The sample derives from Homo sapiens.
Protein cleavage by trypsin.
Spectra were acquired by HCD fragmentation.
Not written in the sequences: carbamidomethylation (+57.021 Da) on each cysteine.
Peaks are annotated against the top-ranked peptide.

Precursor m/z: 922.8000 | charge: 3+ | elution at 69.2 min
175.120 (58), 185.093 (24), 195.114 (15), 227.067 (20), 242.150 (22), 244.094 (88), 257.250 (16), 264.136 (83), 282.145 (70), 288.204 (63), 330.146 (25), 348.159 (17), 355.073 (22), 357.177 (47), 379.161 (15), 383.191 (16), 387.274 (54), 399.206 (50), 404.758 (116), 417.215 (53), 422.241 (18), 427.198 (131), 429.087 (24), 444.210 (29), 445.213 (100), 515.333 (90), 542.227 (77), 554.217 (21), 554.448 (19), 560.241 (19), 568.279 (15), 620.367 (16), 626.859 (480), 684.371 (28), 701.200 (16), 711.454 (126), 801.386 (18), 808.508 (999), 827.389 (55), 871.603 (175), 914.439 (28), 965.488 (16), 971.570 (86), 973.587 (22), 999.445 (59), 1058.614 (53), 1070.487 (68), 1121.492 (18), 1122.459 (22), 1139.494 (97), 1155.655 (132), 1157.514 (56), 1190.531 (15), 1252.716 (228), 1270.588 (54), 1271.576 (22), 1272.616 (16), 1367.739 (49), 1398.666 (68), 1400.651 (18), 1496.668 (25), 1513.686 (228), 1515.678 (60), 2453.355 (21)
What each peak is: 175.120 y1, 185.093 PS internal, 195.114 PP internal, 242.150 LQ internal, 244.094 QD internal, 264.136 PPS-H2O internal, 282.145 PPS internal, 288.204 y2, 330.146 PSY-H2O internal, 348.159 PSY internal, 357.177 LQD internal, 383.191 b4, 387.274 y3, 404.758 y7++, 422.241 PPVQ internal, 444.210 SLQD internal, 445.213 PPSY internal, 515.333 y4, 568.279 b6, 626.859 y11++, 684.371 y12++, 711.454 y6, 808.508 y7, 827.389 b9, 971.570 y8, 999.445 b11, 1058.614 y9, 1070.487 b12, 1139.494 b13-H2O, 1155.655 y10, 1157.514 b13, 1252.716 y11, 1270.588 b14, 1367.739 y12, 1398.666 b15, 1496.668 b16-NH3, 1513.686 b16
Interpretation: LPGDGQTSAGDASLQDPPSYPPVQVIR selected as M+1
Confidence: probable
PTMs: none; Calculated mass: 2764.3668 Da; Explained intensity: 80%; Backbone bonds with an ion: 18 of 26; Protein match: Transmembrane protein 44 (TMEM44, Q2T9K0); Species: Homo sapiens; Measured neutral mass: 2765.378 Da (M+1 peak); Order not shown by the fragments: L1-D4, G5-Q6, T7-A9, G10-D11, P22-V23